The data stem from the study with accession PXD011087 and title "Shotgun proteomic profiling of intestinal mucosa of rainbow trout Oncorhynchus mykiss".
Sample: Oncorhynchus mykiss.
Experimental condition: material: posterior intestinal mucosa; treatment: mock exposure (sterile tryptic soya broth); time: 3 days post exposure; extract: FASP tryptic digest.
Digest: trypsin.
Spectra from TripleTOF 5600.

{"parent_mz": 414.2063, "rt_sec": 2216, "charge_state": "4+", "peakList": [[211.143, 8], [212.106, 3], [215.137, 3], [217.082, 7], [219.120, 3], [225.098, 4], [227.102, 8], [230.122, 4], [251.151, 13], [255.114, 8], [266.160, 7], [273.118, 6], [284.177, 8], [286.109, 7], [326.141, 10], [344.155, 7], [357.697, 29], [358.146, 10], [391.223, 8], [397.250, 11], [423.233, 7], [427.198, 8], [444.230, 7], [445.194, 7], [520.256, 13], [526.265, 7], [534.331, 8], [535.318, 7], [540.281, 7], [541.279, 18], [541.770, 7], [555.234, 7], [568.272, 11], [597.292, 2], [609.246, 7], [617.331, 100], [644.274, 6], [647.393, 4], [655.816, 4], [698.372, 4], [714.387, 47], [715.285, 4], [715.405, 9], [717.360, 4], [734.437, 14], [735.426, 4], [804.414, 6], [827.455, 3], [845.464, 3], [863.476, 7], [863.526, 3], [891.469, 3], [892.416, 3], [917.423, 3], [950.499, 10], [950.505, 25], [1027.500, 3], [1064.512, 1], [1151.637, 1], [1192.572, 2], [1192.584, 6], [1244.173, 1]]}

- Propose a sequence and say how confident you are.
  GNTATQMSESLHLHK
How sure: very high
Other candidates: none close

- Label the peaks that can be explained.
  255.114 b3-18, 266.160 y2-18, 273.118 b3, 284.177 y2, 326.141 b4-18, 344.155 b4, 397.250 y3, 423.233 y7-18^2, 427.198 b5-18, 541.279 y9^2, 647.393 y5, 734.437 y6, 845.464 y7-18, 863.476 y7, 950.505 y8, 1064.512 y9-17, 1192.572 y10-17

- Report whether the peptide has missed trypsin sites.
  Zero.

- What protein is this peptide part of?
  Leukocyte elastase inhibitor (LOC100136251, Q64HW4), residues 48 to 62.

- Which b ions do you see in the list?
  b3 and b4.

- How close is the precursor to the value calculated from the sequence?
  The theoretical m/z is 414.2058, which gives an error of +1.2 ppm.